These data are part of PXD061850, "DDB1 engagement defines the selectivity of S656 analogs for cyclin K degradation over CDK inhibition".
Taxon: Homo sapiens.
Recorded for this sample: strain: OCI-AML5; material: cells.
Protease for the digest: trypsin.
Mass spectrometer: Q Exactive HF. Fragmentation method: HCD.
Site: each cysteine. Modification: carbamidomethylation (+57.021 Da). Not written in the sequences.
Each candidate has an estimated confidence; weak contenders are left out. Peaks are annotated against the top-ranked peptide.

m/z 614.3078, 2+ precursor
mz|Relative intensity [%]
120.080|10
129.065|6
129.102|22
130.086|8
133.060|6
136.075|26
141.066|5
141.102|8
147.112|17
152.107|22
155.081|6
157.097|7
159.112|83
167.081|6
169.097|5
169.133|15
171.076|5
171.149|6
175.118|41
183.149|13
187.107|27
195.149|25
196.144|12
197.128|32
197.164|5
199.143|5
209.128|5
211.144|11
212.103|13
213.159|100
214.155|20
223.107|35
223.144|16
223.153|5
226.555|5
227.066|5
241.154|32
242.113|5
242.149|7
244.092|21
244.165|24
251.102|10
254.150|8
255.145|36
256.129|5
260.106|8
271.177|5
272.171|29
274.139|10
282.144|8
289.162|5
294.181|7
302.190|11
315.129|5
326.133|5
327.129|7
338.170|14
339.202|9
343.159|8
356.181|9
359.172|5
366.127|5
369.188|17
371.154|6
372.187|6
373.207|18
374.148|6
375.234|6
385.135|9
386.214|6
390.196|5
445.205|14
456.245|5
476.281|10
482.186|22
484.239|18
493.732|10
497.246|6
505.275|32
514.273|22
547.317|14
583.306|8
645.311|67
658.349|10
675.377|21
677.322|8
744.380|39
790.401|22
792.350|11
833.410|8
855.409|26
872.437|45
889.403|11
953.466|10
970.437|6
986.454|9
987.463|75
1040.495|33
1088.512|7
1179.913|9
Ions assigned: 175.118 -> y1+, 272.171 -> y2+, 386.214 -> y3+, 514.273 -> y4+, 645.311 -> y5+, 744.380 -> y6+, 872.437 -> y7+, 987.463 -> y8+, 1088.512 -> y9+, 241.154 -> b2+, 356.181 -> b3+, 484.239 -> b4+, 583.306 -> b5+, 255.145 -> y2-NH3+, 369.188 -> y3-NH3+, 497.246 -> y4-NH3+, 855.409 -> y7-NH3+, 970.437 -> y8-NH3+, 223.144 -> b2-H2O+, 338.170 -> b3-H2O+, 213.159 -> a2+, 456.245 -> a4+, 343.159 -> internal DQV, 359.172 -> internal QVM, 374.148 -> internal MQN
Putative IDs:
#1 (+26)-LTDQVMQNPR, 0.90
Matched intensity: 40%
Protein's organism: Homo sapiens
Observed mass: 1226.601 Da